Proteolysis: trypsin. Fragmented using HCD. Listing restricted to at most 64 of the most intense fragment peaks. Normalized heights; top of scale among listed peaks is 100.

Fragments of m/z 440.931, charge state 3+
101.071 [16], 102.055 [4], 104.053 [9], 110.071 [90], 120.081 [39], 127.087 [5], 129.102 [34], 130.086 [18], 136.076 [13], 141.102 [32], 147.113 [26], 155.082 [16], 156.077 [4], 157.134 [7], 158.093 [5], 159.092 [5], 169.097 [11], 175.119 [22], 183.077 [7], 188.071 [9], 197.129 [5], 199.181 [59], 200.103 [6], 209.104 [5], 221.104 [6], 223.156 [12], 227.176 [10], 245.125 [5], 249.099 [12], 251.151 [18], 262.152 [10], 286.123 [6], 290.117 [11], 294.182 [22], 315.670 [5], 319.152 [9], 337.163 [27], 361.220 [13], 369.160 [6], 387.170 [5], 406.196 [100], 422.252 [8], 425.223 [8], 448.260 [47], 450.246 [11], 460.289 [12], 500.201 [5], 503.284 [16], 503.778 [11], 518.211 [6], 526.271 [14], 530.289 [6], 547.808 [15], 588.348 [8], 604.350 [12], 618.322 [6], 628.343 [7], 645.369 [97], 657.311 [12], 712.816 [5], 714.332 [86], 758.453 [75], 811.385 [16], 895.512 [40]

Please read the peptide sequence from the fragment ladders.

The precursor has m/z 440.931 and charge 3+, which gives a neutral mass of 1319.771 Da.

The y ladder begins at 19.018 (water plus a proton) and is read from the C-terminus:
y1 175.119: +156.101 = R
y2 262.152: +87.033 = S
y3 361.220: +99.068 = V
y4 460.289: +99.069 = V
y5 588.348: +128.059 = Q
y6 645.369: +57.021 = G
y7 758.453: +113.084 = L/I
y8 895.512: +137.059 = H
The last y ion falls 425.27 short of MH+, which corresponds to a gap of unknown composition

Partial sequence: <425.27>HLGQVVSR. Leu and Ile weigh the same, so both are written L.

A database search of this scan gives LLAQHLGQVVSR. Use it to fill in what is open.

425.27 = LLAQ (calculated 425.264)
Peptide mass: 1319.767 Da (calculated).

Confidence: 99%
Annotated peaks: imm(Q) = 101.07; imm(H) = 110.07; y1-NH3 = 158.09; y1 = 175.12; a2 = 199.18; int. AQ = 200.10; int. HL-CO = 223.16; b2 = 227.18; y2-NH3 = 245.13; int. HL = 251.15; y2 = 262.15; int. AQH = 337.16; y3 = 361.22; y8++ = 448.26; int. LAQH = 450.25; y4 = 460.29; y9-H2O++ = 503.28; y9-NH3++ = 503.78; y10++ = 547.81; y5 = 588.35; y11++ = 604.35; y6-NH3 = 628.34; y6 = 645.37; y7 = 758.45; y8 = 895.51